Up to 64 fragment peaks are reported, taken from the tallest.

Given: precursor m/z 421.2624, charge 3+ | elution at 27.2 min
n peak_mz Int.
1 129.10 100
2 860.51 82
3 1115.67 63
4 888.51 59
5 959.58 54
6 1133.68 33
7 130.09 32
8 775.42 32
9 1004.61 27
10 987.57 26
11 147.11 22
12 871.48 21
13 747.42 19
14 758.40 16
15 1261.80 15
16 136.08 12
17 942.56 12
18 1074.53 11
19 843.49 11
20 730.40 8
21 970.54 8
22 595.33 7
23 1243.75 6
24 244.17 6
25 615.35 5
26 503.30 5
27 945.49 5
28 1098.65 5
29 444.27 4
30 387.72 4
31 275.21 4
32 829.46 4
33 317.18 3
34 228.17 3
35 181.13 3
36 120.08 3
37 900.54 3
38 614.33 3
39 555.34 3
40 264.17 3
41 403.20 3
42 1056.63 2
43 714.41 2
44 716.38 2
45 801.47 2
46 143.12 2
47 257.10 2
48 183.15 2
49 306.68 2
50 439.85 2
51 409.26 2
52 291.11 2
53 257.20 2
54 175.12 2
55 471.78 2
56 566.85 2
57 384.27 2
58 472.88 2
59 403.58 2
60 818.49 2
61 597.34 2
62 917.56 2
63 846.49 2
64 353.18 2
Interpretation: RIREGYLVKK (99%)
Elemental formula: C57H100N18O14
Error: -1.0 ppm
Backbone bonds with an ion: 6 of 9
From protein: Pleckstrin (PLEK, P08567)
Residues the ladder does not order: R1-E4
Fragment ions:
147.11 → y1+
275.21 → y2+
555.34 → b4+
306.68 → b5++
775.42 → b6+
888.51 → b7+
987.57 → b8+
1115.67 → b9+
129.10 → y1-H2O+
130.09 → y1-NH3+
257.20 → y2-H2O+
595.33 → b5-NH3+
758.40 → b6-NH3+
871.48 → b7-NH3+
970.54 → b8-NH3+
1098.65 → b9-NH3+
860.51 → a7+
959.58 → a8+
136.08 → imm(Y)

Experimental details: The sample material stems from Homo sapiens. The sample: material: lung tumor tissue; clinical group: non-small cell lung carcinoma; extract: MHC class I immunoprecipitation (W6/32), eluted peptides. These are peptides measured without any protease digest. The spectra were recorded on orbitrap.